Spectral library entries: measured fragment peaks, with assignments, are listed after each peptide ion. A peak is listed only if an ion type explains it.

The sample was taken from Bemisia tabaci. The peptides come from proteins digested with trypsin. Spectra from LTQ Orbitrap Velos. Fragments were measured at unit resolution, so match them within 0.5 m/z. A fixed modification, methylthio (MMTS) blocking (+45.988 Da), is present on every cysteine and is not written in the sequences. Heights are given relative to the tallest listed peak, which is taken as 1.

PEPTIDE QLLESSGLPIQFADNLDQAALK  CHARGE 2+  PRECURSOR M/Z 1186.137
530.29 : 0.04 [y5]
554.33 : 0.03 [b5-NH3]
645.40 : 0.03 [y6]
758.44 : 0.03 [y7]
772.53 : 0.05 [y14^2+]
810.37 : 0.09 [b8-H2O]
828.39 : 0.11 [b8]
829.27 : 0.03 [b8 iso1]
872.44 : 0.05 [y8]
987.36 : 0.08 [y9]
1020.46 : 0.03 [b10-H2O]
1038.43 : 0.02 [b10]
1041.49 : 0.02 [y10-NH3]
1058.43 : 0.12 [y10]
1059.37 : 0.06 [y10 iso1]
1166.56 : 0.04 [b11]
1167.51 : 0.03 [b11 iso1]
1205.43 : 0.10 [y11]
1296.60 : 0.03 [b12-NH3]
1316.48 : 0.08 [y12-NH3]
1317.56 : 0.07 [y12-NH3 iso1]
1333.50 : 0.13 [y12]
1334.49 : 0.07 [y12 iso1]
1384.55 : 0.03 [b13]
1499.59 : 0.04 [b14]
1543.58 : 1.00 [y14]
1544.58 : 0.79 [y14 iso1]
1656.74 : 0.03 [y15]
1709.63 : 0.02 [b16-NH3]
1713.80 : 0.07 [y16]
1714.70 : 0.06 [y16 iso1]
1824.70 : 0.03 [b17-NH3]
1841.81 : 0.03 [b17]
1887.86 : 0.03 [y18]
1888.78 : 0.04 [y18 iso1]
Confidence in the match: very likely

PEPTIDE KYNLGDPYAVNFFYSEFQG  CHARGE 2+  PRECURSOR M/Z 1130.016
674.26 : 0.11 [b6-NH3]
691.30 : 0.69 [b6]
692.36 : 0.26 [b6 iso1]
730.30 : 0.16 [y6]
877.34 : 0.22 [y7]
878.42 : 0.10 [y7 iso1]
951.34 : 0.52 [b8]
952.37 : 0.18 [b8 iso1]
954.90 : 0.21 [b16^2+]
1022.35 : 0.40 [b9]
1023.36 : 0.16 [b9 iso1]
1024.30 : 0.17 [y8]
1025.41 : 0.09 [y8 iso1]
1092.62 : 1.00 [b18^2+]
1103.48 : 0.13 [b10-H2O]
1104.46 : 0.18 [b10-NH3]
1235.48 : 0.29 [b11]
1236.45 : 0.20 [b11 iso1]
1308.51 : 0.10 [y11]
1382.47 : 0.45 [b12]
1383.49 : 0.35 [b12 iso1]
1529.51 : 0.44 [b13]
1530.54 : 0.32 [b13 iso1]
1551.59 : 0.10 [y13-NH3]
1568.52 : 0.63 [y13]
1569.50 : 0.49 [y13 iso1]
1692.60 : 0.34 [b14]
1693.61 : 0.35 [b14 iso1]
1779.58 : 0.13 [b15]
1780.70 : 0.10 [b15 iso1]
1908.62 : 0.29 [b16]
1909.61 : 0.25 [b16 iso1]
Confidence in the match: very likely

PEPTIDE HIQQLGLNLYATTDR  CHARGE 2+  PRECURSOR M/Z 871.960
492.29 : 0.10 [y4]
507.25 : 0.15 [b4]
563.24 : 0.20 [y5]
620.33 : 0.29 [b5]
677.40 : 0.09 [b6]
726.35 : 0.20 [y6]
790.45 : 0.20 [b7]
839.34 : 0.18 [y7]
840.36 : 0.10 [y7 iso1]
904.39 : 0.09 [b8]
953.33 : 0.37 [y8]
954.32 : 0.13 [y8 iso1]
1017.51 : 0.15 [b9]
1066.36 : 0.33 [y9]
1067.43 : 0.12 [y9 iso1]
1123.44 : 1.00 [y10]
1124.44 : 0.33 [y10 iso1]
1180.43 : 0.21 [b10]
1236.51 : 0.38 [y11]
1237.49 : 0.19 [y11 iso1]
1364.54 : 0.28 [y12]
1365.54 : 0.17 [y12 iso1]
1475.53 : 0.20 [y13-NH3]
1476.57 : 0.14 [y13-NH3 iso1]
1492.59 : 0.88 [y13]
1493.55 : 0.39 [y13 iso1]
Confidence in the match: near certain

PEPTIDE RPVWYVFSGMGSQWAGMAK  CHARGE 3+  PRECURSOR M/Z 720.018
477.29 : 0.36 [y5]
533.92 : 0.22 [y10^2+]
612.43 : 0.64 [b10^2+]
663.42 : 0.52 [y6]
664.33 : 0.16 [y6 iso1]
684.52 : 0.31 [b12^2+]
702.46 : 0.49 [b5]
739.54 : 0.20 [b13-H2O^2+]
748.31 : 0.26 [b13^2+]
791.52 : 0.23 [y7]
801.37 : 0.28 [b6]
810.75 : 0.22 [y15^2+]
841.67 : 0.48 [b14^2+]
877.15 : 0.98 [b15^2+]
905.47 : 0.29 [b16^2+]
935.37 : 0.81 [y9]
936.36 : 0.18 [y9 iso1]
948.46 : 0.28 [b7]
949.55 : 0.16 [b7 iso1]
971.08 : 1.00 [b17^2+]
1006.52 : 0.78 [b18^2+]
1092.43 : 0.22 [b9]
Confidence in the match: near certain

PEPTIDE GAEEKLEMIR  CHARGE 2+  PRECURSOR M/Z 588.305
459.88 : 0.28 [y7^2+]
515.38 : 0.78 [y8-H2O^2+ or b5]
524.45 : 0.18 [y8^2+]
548.26 : 0.70 [y4]
549.31 : 0.15 [y4 iso1]
559.95 : 0.16 [y9^2+]
610.34 : 0.10 [b6-H2O]
628.27 : 0.29 [b6]
644.29 : 0.29 [y5-NH3]
645.34 : 0.13 [y5-NH3 iso1]
661.34 : 1.00 [y5]
662.35 : 0.26 [y5 iso1]
757.30 : 0.15 [b7]
789.43 : 0.58 [y6]
790.40 : 0.21 [y6 iso1]
918.42 : 0.24 [y7]
Confidence in the match: very likely

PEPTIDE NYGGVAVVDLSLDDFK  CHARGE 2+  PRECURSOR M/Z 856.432
278.23 : 0.07 [b2]
474.32 : 0.14 [b5-NH3]
491.24 : 0.21 [b5]
524.20 : 0.18 [y4]
525.26 : 0.08 [y4 iso1]
545.17 : 0.34 [b6-NH3]
546.19 : 0.10 [b6-NH3 iso1]
562.33 : 0.18 [b6]
637.18 : 0.14 [y5]
643.35 : 0.10 [b7-H2O]
644.34 : 0.39 [b7-NH3]
645.32 : 0.10 [b7-NH3 iso1]
661.36 : 0.30 [b7]
717.75 : 0.07 [y14^2+]
724.33 : 0.42 [y6]
725.43 : 0.11 [y6 iso1]
743.40 : 0.22 [b8-NH3]
744.36 : 0.09 [b8-NH3 iso1]
760.39 : 0.21 [b8]
799.60 : 0.11 [y15^2+]
837.46 : 0.16 [y7]
952.35 : 0.59 [y8]
953.36 : 0.28 [y8 iso1]
971.43 : 0.07 [b10-NH3]
988.31 : 0.19 [b10]
989.28 : 0.07 [b10 iso1]
1051.36 : 1.00 [y9]
1052.46 : 0.71 [y9 iso1]
1075.38 : 0.11 [b11]
1150.45 : 0.67 [y10]
1151.42 : 0.22 [y10 iso1]
1221.43 : 0.84 [y11]
1222.44 : 0.45 [y11 iso1]
1377.50 : 0.07 [y13]
1418.52 : 0.07 [b14]
1434.51 : 0.16 [y14]
1565.63 : 0.07 [b15]
Confidence in the match: near certain